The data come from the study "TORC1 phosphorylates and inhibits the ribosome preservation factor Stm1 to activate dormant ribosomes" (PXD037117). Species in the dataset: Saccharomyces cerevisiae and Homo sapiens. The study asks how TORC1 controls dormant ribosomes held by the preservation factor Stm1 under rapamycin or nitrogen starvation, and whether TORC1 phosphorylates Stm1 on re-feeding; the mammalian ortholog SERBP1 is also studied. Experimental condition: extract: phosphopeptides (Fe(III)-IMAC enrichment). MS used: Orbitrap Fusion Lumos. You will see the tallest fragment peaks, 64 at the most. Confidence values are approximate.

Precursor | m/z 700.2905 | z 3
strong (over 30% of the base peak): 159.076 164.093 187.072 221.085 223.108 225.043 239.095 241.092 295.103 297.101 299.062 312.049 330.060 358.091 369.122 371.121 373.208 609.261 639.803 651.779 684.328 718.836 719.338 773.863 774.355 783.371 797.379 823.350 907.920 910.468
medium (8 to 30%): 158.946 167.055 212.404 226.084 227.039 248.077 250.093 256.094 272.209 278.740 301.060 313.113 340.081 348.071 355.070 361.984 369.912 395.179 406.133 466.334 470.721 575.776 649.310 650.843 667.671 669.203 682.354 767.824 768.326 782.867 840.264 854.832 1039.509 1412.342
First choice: GESYQS[Phospho]AEQEIDHTAPEK
Confidence: 0.98
Calculated monoisotopic mass: 2097.8528 Da; Explained intensity: 34%; Bonds covered: 9 of 17; Measured neutral mass: 2097.850 Da; Residues the ladder does not order: G1-E2, Y4-Q5, A7-Q9, H13-A15, P16-K18
Peak labels:
m/z 373.21: y3
m/z 682.35: y6
m/z 797.38: y7
m/z 910.47: y8
m/z 1039.51: y9
m/z 684.33: y12^2+
m/z 767.82: y13^2+
m/z 609.26: y15^3+
m/z 187.07: b2
m/z 575.78: y10-NH3^2+
m/z 639.80: y11-H2O^2+
m/z 718.84: y13-H3PO4^2+
m/z 782.87: y14-H3PO4^2+
m/z 823.35: y14-NH3^2+
m/z 907.92: y16-H3PO4^2+
m/z 256.09: b3-H2O
m/z 854.83: b15-H2O^2+
m/z 159.08: a2
m/z 719.34: y13-H3PO4^2+ 13C
m/z 768.33: y13^2+ 13C
m/z 783.37: y14-H3PO4^2+ 13C